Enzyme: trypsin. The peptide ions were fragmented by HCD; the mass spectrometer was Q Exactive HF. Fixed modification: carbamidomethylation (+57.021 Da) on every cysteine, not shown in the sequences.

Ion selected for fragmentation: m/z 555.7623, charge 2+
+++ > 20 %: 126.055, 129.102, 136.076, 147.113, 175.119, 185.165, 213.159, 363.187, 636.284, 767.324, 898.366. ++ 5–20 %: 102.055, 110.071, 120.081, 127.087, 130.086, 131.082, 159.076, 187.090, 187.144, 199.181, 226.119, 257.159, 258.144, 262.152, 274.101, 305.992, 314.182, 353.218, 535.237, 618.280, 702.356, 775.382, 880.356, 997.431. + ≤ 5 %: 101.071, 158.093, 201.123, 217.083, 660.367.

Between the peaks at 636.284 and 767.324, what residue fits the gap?
Difference 131.040, in line with methionine (M) (residue mass 131.040).

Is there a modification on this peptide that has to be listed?
No, nothing to report.

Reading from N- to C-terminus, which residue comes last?
K, that is, lysine.

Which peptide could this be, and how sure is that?
IVMMTGDSEK [99%]

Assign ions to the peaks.
147.113: y_1, 363.187: y_3, 535.237: y_5, 636.284: y_6, 767.324: y_7, 898.366: y_8, 997.431: y_9, 213.159: b_2, 129.102: y_1-H2O, 130.086: y_1-NH3, 258.144: y_2-H2O, 618.280: y_6-H2O, 880.356: y_8-H2O, 185.165: a_2, 131.082: int TG-CO, 159.076: int TG, 217.083: int SE, 274.101: int TGD, 102.055: imm(E)

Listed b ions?
b2.